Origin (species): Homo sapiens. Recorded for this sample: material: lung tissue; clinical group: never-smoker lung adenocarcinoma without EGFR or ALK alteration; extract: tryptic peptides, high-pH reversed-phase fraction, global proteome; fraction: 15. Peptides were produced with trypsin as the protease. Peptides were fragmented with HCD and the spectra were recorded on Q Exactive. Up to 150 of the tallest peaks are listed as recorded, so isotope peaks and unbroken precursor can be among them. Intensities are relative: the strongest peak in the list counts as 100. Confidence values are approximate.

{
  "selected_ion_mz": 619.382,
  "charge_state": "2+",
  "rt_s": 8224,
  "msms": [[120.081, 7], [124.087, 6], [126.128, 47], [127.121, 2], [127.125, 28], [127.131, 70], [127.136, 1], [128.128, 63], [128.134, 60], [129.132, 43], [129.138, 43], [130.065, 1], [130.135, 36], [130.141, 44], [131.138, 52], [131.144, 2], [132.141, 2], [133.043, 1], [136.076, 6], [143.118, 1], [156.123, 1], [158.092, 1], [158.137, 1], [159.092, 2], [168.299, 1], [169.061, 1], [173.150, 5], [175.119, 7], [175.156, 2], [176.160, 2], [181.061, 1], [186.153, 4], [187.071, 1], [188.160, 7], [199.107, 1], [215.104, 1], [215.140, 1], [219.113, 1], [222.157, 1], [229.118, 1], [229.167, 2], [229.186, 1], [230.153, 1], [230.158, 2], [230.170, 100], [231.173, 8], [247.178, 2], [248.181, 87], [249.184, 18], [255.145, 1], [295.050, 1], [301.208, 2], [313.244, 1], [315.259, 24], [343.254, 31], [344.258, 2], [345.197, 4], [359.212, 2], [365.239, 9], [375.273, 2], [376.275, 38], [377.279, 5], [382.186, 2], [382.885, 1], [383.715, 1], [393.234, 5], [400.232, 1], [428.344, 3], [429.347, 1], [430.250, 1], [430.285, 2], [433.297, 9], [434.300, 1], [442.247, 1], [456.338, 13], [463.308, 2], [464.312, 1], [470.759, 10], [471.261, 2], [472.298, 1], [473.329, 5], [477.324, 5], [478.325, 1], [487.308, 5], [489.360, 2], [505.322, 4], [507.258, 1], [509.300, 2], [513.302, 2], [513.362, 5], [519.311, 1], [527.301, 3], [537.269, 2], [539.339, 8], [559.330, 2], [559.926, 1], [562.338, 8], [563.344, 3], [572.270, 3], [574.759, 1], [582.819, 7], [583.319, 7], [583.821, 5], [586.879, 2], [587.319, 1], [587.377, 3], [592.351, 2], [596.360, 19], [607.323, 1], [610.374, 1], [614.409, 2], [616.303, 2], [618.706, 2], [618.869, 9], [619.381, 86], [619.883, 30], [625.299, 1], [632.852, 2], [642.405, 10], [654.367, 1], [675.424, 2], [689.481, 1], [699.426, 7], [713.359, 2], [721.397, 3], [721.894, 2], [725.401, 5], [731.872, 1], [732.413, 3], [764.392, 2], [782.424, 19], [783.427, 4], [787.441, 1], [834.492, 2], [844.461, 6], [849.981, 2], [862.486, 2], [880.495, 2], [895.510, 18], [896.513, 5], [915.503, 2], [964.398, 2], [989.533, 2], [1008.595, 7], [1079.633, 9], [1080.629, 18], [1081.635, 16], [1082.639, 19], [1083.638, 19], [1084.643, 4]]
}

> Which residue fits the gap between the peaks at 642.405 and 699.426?
The difference is 57.021, which corresponds to glycine (G), residue mass 57.021.

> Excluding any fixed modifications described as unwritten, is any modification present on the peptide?
Yes, namely a TMT 6/10/11-plex tag on the N-terminus and a TMT 6/10/11-plex tag on K7.

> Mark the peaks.
376.275 (y1+); 539.339 (y2+); 596.360 (y3+); 725.401 (y4+); 782.424 (y5+); 895.510 (y6+); 343.254 (b1+); 456.338 (b2+); 513.362 (b3+); 642.405 (b4+); 699.426 (b5+); 862.486 (b6+); 315.259 (a1+); 428.344 (a2+); 614.409 (a4+); 834.492 (a6+); 610.374 (prec-H2O++); 619.381 (prec++); 136.076 (immonium Y); 230.170 (cleaved tag); 126.128 (tag reporter); 127.121 (tag reporter); 127.125 (tag reporter); 127.131 (tag reporter); 127.136 (tag reporter); 128.128 (tag reporter); 128.134 (tag reporter); 129.132 (tag reporter); 129.138 (tag reporter); 130.135 (tag reporter); 130.141 (tag reporter); 131.138 (tag reporter); 131.144 (tag reporter); 132.141 (tag reporter iso1); 231.173 (cleaved tag iso1); 344.258 (b1+ iso1); 377.279 (y1+ iso1); 429.347 (a2+ iso1); 619.883 (prec++ iso1); 783.427 (y5+ iso1); 896.513 (y6+ iso1)

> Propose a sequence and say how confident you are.
1. (+229.16)-LLGEGYK(+229.16) (near certain, 99%)

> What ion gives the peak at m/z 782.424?
The peak at m/z 782.424 is y5+: the last 5 residues (GEGYK), charge 1+.

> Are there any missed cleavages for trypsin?
Count: 0.

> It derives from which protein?
Platelet-derived growth factor receptor beta (PDGFRB, P09619), residues 961 to 967.